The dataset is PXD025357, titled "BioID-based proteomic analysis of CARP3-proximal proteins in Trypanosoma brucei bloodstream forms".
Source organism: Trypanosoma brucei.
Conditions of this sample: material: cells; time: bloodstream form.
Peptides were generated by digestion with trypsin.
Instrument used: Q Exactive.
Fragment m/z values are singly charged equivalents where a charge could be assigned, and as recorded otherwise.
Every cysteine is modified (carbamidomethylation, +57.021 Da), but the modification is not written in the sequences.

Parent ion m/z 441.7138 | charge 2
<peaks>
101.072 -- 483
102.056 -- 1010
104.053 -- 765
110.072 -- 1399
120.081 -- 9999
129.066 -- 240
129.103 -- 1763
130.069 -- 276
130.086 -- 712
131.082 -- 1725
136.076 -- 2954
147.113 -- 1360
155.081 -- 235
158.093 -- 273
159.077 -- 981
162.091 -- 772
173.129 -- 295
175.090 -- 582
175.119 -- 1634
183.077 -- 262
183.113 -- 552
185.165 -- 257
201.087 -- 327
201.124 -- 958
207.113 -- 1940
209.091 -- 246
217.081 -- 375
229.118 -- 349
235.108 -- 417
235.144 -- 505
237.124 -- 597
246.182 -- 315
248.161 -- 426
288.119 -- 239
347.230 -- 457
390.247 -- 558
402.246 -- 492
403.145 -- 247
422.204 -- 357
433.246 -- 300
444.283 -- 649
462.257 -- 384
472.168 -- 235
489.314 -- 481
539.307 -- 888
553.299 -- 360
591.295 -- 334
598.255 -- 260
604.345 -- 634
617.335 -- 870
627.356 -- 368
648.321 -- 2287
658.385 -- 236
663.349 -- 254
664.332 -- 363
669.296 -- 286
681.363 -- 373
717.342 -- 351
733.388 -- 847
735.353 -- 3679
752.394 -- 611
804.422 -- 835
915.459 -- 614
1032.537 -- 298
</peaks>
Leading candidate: FSGEDTVK, very high, 99%
Modifications: none | Calculated mass: 881.4131 Da | Error: -0.0 ppm | Intensity explained: 51% | Backbone bonds with an ion: 7 of 7 | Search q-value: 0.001
Explained peaks: [(102.056, "immonium E"), (120.081, "immonium F"), (129.103, "y1-18"), (130.086, "y1-17"), (147.113, "y1"), (173.129, "int(TV-28)"), (183.113, "int(TV-18)"), (201.124, "int(TV)"), (207.113, "a2"), (217.081, "int(DT)"), (235.108, "b2"), (246.182, "y2"), (347.230, "y3"), (403.145, "int(GEDT)"), (462.257, "y4"), (591.295, "y5"), (648.321, "y6"), (717.342, "y7-18"), (735.353, "y7")]